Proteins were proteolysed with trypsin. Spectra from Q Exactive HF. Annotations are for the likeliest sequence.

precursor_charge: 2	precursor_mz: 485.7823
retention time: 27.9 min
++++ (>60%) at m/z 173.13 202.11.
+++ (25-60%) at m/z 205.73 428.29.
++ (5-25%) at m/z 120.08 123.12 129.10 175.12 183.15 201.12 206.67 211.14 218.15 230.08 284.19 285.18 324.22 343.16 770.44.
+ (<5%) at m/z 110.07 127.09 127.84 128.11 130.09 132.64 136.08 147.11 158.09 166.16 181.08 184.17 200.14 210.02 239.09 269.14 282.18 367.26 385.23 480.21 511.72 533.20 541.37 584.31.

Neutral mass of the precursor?
969.550 Da, which is the difference m/z − 1.00728 multiplied by 2.

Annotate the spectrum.
y(1) +K = 147.11 | y(2) +A = 218.15 | y(4) +PI = 428.29 | y(5) +I = 541.37 | y(7) +ND = 770.44 | b(2) +SI = 201.12 | y(1)-18 = 129.10 | y(1)-17 = 130.09 | y(2)-18 = 200.14 | a(2) = 173.13 | internal-PIA = 282.18 | internal-IND = 343.16

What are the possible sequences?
{"SINDIPIAK": 0.99}